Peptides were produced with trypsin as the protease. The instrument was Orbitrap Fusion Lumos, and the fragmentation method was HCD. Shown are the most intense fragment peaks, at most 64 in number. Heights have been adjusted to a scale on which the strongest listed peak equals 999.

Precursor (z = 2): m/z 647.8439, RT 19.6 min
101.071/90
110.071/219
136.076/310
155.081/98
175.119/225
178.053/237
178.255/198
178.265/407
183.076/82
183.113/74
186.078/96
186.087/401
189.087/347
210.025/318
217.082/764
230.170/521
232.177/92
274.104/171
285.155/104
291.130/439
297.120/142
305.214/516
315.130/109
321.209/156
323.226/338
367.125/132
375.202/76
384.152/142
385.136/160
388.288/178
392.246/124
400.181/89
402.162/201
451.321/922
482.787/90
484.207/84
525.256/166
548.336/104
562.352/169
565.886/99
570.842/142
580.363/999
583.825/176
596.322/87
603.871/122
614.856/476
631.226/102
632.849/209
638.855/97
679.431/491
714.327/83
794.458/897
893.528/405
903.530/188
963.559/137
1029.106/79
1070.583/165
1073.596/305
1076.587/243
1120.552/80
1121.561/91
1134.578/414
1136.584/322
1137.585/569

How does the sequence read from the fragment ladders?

The precursor's neutral mass is 1293.673 Da, given m/z 647.8439 and charge 2+.

y-ion series, C-terminus onward, starting at 19.018 (water plus a proton):
y1 451.321: +432.303 = K(+304.21)
y2 580.363: +129.042 = E
y3 679.431: +99.068 = V
y4 794.458: +115.027 = D
y5 893.528: +99.070 = V
Remainder from the last y ion to MH+: 401.15 = residues not identified by this step

b-ion series, N-terminus onward, starting at 1.007 (a proton):
b2 217.082: +216.075 = a gap consistent with D + T, or E + S
b3 274.104: +57.022 = G
b4 402.162: +128.058 = Q

Sequence with mass gaps: <gap 216.075>GQVDVEK(tmtpro).

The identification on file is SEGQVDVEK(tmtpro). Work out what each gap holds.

SE accounts for the 216.075 gap (calc. 216.075).
Whole peptide: calculated 1293.674 Da, measured 1293.673.

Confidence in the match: 99%
Ions assigned: {"y2": 580.363, "y1": 451.321, "y4": 794.458, "b2": 217.082, "cleaved tag": 305.214, "y3": 679.431, "y5": 893.528, "a2": 189.087, "b4": 402.162, "b3": 274.104, "y2-H2O": 562.352, "b4-NH3": 385.136, "b4-H2O": 384.152, "int. EGQ-H2O": 297.120, "int. EGQ": 315.130, "int. GQV": 285.155, "immonium Q": 101.071, "int. GQVD": 400.181, "b5-NH3": 484.207}